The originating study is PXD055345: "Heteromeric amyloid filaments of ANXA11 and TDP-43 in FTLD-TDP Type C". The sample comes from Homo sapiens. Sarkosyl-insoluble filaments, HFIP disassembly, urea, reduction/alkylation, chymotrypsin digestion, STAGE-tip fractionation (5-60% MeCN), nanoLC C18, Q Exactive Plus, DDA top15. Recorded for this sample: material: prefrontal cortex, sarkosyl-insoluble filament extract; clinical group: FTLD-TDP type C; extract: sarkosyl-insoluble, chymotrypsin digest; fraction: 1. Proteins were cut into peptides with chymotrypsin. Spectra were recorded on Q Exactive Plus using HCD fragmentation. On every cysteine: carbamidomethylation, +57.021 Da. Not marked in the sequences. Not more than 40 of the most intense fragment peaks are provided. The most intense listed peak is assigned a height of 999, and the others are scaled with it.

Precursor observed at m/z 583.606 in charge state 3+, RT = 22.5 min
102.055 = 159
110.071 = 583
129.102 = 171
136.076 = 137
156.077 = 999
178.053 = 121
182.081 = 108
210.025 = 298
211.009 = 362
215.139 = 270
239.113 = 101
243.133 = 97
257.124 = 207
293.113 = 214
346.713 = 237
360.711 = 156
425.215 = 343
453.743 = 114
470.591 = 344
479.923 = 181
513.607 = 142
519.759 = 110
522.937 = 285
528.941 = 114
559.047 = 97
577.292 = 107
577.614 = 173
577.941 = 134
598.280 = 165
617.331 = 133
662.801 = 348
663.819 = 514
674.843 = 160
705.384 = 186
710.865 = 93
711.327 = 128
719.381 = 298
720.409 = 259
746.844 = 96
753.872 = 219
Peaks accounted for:
mz,ion
156.077,y1 +H
257.124,y2 +T
425.215,y4 +PA
243.133,b2 +LE
720.409,b6
360.711,b6^2
453.743,b8^2 +EG
598.280,b10^2 +CE
662.801,b11^2 +E
711.327,b12^2 +P
746.844,b13^2 +A
239.113,y2-H2O
215.139,a2
102.055,immonium E
110.071,immonium H
Likeliest peptide: LEARIHEGCEEPATH
Confidence: firm, 99%
Elemental formula: C72H113N23O26S
Backbone bonds with an ion: 8 of 14
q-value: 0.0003
Protein: Clathrin heavy chain 1 (CLTC, Q00610)
Cleavage: one end was not made by the enzyme